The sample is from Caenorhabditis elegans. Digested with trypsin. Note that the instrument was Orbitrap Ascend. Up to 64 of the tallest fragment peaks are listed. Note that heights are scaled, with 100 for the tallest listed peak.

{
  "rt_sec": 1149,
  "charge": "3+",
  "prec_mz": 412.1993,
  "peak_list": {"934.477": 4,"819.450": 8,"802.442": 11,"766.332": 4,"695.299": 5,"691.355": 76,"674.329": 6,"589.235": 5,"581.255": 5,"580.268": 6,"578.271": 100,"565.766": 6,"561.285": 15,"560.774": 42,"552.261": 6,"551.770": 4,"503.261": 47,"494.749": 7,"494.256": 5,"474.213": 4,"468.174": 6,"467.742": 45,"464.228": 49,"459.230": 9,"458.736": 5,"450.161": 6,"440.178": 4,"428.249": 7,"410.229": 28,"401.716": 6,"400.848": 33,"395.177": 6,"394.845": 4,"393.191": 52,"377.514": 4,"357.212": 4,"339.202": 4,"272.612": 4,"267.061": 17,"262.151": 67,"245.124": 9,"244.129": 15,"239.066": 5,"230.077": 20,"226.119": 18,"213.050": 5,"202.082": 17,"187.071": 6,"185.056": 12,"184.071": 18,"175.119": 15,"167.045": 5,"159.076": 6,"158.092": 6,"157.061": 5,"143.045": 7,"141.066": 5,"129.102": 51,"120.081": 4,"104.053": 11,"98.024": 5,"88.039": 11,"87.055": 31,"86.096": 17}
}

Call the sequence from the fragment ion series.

A precursor at m/z 412.1993 with charge 3+ means a neutral mass of 1233.576 Da.

y series | from C-terminus | start H2O + H+ (19.018):
y1 175.119: +156.101 = R
y2 262.151: +87.032 = S
y3 393.191: +131.040 = M
y4 464.228: +71.037 = A
y5 578.271: +114.043 = N
y6 691.355: +113.084 = L/I
y7 819.450: +128.095 = K
y8 934.477: +115.027 = D
The gap from the last y ion to the whole peptide (MH+) is 300.11, which corresponds to possibly H + Y, or N + W (order not shown)

Reading, N- to C-terminus: [300.11 Da]DKLNAMSR (unresolved stretches are given as masses). Read L as L or I.

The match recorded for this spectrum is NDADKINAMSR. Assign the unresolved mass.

Gap 300.11 -> NDA (300.107)
The whole peptide comes to 1233.577 Da, against 1233.576 measured.

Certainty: high
Peak assignments:
y(5)	578.27
y(6)	691.36
y(2)	262.15
y(3)	393.19
y(4)	464.23
y(9)^2+	503.26
y(8)^2+	467.74
y(10)^2+	560.77
a(1)	87.06
y(7)^2+	410.23
b(2)	230.08
L/I immonium	86.10
a(2)	202.08
y(1)	175.12
DK internal	244.13
M immonium	104.05
D immonium	88.04
y(8)-NH3^2+	459.23
y(2)-NH3	245.12
y(7)	819.45
y(9)-NH3^2+	494.75
ADKI internal	428.25
y(7)-NH3^2+	401.72
y(1)-NH3	158.09
y(6)-NH3	674.33
y(10)-NH3^2+	552.26
DA internal	187.07
DA-CO internal	159.08
b(2)-NH3	213.05
y(8)-H2O^2+	458.74
y(9)-H2O^2+	494.26
y(10)-H2O^2+	551.77
y(8)	934.48
DKI internal	357.21